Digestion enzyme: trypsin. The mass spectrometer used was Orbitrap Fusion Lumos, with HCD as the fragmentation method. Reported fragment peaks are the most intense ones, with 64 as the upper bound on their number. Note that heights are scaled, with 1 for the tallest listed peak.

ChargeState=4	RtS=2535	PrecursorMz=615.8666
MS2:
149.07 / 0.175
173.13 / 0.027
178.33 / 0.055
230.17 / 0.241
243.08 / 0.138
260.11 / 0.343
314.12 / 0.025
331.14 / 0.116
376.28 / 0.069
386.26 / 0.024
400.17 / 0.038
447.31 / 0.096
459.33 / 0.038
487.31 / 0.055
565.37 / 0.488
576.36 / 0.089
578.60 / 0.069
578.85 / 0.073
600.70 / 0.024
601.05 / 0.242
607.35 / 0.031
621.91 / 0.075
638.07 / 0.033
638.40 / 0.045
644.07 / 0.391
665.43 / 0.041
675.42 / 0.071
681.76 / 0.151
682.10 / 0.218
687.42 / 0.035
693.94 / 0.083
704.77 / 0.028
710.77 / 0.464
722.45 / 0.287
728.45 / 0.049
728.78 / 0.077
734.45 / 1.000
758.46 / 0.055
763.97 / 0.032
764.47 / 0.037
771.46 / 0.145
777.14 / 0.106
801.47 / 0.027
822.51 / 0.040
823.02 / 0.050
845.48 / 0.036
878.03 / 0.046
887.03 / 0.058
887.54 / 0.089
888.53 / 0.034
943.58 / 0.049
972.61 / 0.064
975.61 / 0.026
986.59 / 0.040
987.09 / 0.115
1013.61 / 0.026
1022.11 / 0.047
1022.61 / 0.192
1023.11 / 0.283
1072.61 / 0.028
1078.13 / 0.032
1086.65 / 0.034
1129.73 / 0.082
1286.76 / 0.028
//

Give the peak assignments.
y1 = 376.28, y2 = 447.31, y3 = 576.36, y4 = 675.42, y6 = 1129.73, y6 2+ = 565.37, y7 2+ = 621.91, y8 2+ = 665.43, y9 2+ = 693.94, y10 2+ = 722.45, y11 3+ = 601.05, y12 3+ = 644.07, y13 3+ = 681.76, y14 3+ = 710.77, y15 3+ = 734.45, y16 3+ = 777.14, b2 = 260.11, b3 = 331.14, b2-NH3 = 243.08, b3-NH3 = 314.12, b4-H2O = 400.17, internal EK(tmt) = 487.31, internal SIEK(tmt) = 687.42, cleaved tag = 230.17, y13 3+ isotope = 682.10

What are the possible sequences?
MQASIEK(tmt)GGSLPK(tmt)VEAK(tmt)
Confidence: 99%

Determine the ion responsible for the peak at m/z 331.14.
The ion b3 accounts for m/z 331.14: the first 3 residues (MQA), charge 1+.

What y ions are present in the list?
y1, y2, y3, y4, y6, y7, y8, y9, y10, y11, y12, y13, y14, y15 and y16.

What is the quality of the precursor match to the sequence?
The m/z calculates to 615.8670, so the error is -0.7 ppm.